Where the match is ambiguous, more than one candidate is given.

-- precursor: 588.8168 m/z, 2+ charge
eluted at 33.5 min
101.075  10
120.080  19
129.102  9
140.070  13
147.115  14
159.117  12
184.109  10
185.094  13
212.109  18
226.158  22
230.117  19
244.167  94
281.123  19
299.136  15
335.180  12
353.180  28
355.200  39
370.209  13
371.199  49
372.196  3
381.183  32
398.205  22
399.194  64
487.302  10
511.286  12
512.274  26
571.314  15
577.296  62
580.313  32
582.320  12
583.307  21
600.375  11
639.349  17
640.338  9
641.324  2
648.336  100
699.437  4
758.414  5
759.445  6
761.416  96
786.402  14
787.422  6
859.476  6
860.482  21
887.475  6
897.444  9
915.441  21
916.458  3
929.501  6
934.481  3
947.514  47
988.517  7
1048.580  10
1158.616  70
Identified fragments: 147.12 y1 +K, 244.17 y2 +P, 577.30 y5 +GFE, 648.34 y6 +A, 761.42 y7 +L, 860.48 y8 +V, 947.51 y9 +S, 1048.58 y10 +T, 230.12 b2 +QT, 129.10 y1-H2O, 355.20 y3-H2O, 929.50 y9-H2O, 299.14 b3-H2O, 398.21 b4-H2O, 399.19 b4-NH3, 511.29 b5-H2O, 512.27 b5-NH3, 582.32 b6-H2O, 583.31 b6-NH3, 639.35 b7-H2O, 640.34 b7-NH3, 786.40 b8-H2O, 915.44 b9-H2O, 916.46 b9-NH3, 580.31 precursor-NH3^2, 120.08 imm F
Match: QTSVLAGFEPK, 0.99
PTMs: none; Molecular formula: C53H85N13O17; Monoisotopic mass: 1175.6186 Da; Mass error: +0.3 ppm; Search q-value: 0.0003; Residues the ladder does not order: G7-E9

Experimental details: The study asks how abscisic acid signalling through protein phosphorylation changes during after-ripening, when barley seed dormancy is lost. Phosphoproteomes of embryos from barley grains were compared. Protease: trypsin. Run on TripleTOF 5600.